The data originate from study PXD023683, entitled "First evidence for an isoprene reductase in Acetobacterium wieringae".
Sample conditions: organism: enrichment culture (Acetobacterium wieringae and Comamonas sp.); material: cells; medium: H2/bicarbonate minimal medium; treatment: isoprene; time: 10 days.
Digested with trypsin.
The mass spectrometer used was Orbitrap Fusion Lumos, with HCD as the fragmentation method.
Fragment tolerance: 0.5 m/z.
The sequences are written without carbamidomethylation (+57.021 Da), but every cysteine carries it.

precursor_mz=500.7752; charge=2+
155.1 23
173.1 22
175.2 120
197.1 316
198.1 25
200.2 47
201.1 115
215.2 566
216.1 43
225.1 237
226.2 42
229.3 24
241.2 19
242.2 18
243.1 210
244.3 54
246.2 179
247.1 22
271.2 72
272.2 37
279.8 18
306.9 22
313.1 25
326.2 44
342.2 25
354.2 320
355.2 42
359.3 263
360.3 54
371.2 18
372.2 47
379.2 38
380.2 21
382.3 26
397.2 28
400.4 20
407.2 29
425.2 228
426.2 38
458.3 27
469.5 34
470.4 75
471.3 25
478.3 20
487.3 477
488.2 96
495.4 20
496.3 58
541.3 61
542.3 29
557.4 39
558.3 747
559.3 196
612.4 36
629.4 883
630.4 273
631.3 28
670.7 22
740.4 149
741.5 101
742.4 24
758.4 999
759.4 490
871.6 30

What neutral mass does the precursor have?
999.536 Da, found by subtracting 1.00728 from the m/z and multiplying the difference by 2.

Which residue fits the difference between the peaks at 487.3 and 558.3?
The gap amounts to 71.0; the matching residue is alanine (A) at residue mass 71.0.

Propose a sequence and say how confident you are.
ELEAAQLAR
Probability correct: 0.99
Next best: none

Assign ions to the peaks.
758.4  y7
629.4  y6
558.3  y5
215.2  a2
759.4  y7 13C
487.3  y4
354.2  b3-H2O
630.4  y6 13C
359.3  y3
225.1  b2-H2O
425.2  b4-H2O
243.1  b2
559.3  y5 13C
246.2  y2
740.4  y7-H2O
175.2  y1
488.2  y4 13C
470.4  y4-NH3
541.3  y5-NH3
496.3  b5-H2O
360.3  y3 13C
372.2  b3
355.2  b3-H2O 13C
426.2  b4-H2O 13C
612.4  y6-NH3
871.6  y8
542.3  y5-NH3 13C
342.2  y3-NH3
471.3  y4-NH3 13C

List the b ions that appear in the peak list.
b2 and b3.